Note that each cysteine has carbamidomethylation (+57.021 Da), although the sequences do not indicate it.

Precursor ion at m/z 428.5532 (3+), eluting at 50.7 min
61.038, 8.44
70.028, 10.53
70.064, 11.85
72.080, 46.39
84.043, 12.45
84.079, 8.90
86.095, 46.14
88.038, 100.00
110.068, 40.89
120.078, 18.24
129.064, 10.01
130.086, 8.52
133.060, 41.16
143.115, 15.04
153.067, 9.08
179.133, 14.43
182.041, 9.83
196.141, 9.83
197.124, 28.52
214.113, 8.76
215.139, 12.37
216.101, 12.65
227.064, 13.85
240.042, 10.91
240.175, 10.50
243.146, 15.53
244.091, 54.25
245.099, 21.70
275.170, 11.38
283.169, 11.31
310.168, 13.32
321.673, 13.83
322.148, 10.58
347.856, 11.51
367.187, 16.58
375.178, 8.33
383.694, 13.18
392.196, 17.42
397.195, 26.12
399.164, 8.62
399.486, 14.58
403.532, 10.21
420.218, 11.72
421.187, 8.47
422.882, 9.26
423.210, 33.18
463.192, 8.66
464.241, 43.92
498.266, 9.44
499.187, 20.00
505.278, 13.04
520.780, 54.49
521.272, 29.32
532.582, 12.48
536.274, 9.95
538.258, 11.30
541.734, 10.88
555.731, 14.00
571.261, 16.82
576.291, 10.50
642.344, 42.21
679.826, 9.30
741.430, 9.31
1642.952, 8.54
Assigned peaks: 72.080 [imm(V)]; 84.043 [imm(Q-NH3)]; 86.095 [imm(L/I)]; 88.038 [a1]; 110.068 [imm(H)]; 130.086 [y1-NH3]; 216.101 [a2]; 227.064 [b2-NH3]; 244.091 [b2]; 321.673 [y5++]; 392.196 [y3]; 422.882 [precursor-NH3+++]; 464.241 [y8++]; 505.278 [y4]; 520.780 [y9++]; 576.291 [y10-NH3++]; 642.344 [y5]
ID: DQLAS(+27.99)VHINMK
Conf.: strong, 85%
Modifications: formylation on S5
Precursor error: +3.0 ppm
Share of listed intensity explained: 45%
Source protein: ABC transporter substrate-binding protein (dppA, I3R0P6)
Residues: 458-468
Species: Haloferax mediterranei
Observed mass: 1282.638 Da
Residues whose order the peaks leave open: D1-Q2, A4-V6, N9-K11

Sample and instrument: The sample analysed here came from Haloferax mediterranei ATCC 33500. Experimental condition: strain: R-4 (ATCC 33500); material: membrane fraction (detergent micelles); genotype: wild type; treatment: anaerobic with 50 mM nitrate (denitrifying); time: 6 days anaerobic incubation; medium: 20% salt water with 0.5% yeast extract; extract: Triton X-100 solubilised membrane proteins; method: reversed-phase peptide LC, positive ESI QTOF, Auto MS/MS. Digestion of the proteins employed trypsin. Fragmentation | CID.